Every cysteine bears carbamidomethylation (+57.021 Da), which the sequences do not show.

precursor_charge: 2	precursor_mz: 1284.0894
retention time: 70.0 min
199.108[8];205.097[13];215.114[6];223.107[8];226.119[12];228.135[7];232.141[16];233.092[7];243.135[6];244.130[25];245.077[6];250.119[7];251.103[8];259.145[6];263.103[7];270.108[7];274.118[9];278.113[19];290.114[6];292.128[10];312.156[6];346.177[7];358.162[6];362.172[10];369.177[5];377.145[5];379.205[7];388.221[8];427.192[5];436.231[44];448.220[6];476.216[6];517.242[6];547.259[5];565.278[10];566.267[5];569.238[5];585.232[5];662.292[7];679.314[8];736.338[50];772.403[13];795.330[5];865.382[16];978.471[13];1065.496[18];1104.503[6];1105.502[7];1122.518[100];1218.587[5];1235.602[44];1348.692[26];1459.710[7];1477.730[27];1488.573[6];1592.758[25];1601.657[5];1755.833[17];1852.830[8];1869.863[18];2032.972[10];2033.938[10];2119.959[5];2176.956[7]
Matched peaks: 232.14 y2, 379.21 y3, 436.23 y4, 565.28 y5, 679.31 y6, 736.34 y7, 865.38 y8, 978.47 y9, 1065.50 y10, 1122.52 y11, 1235.60 y12, 1348.69 y13, 1477.73 y14, 1592.76 y15, 1755.83 y16, 1869.86 y17, 2119.96 y19, 244.13 b3, 448.22 b5, 215.11 y2-NH3, 547.26 y5-H2O, 662.29 y6-NH3, 1104.50 y11-H2O, 1105.50 y11-NH3, 1218.59 y12-NH3, 1459.71 y14-H2O, 1852.83 y17-NH3, 226.12 b3-H2O, 517.24 b6-H2O, 795.33 b8-NH3, 205.10 int FG, 223.11 int SY-CO, 233.09 int SY-H2O, 243.14 int EL, 245.08 int DE, 250.12 int YN-CO, 251.10 int SY, 274.12 int FGS-H2O, 278.11 int YN, 292.13 int FGS, 358.16 int DEL
First choice: SGVFGSYNYDELIGSLEGNEGFGR (confident, 99%)
Formula: C113H163N29O40 | Mass error: +1.2 ppm | Explained intensity: 80% | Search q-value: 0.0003

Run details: The peptides result from digestion with trypsin. Tandem mass spectra were obtained by HCD.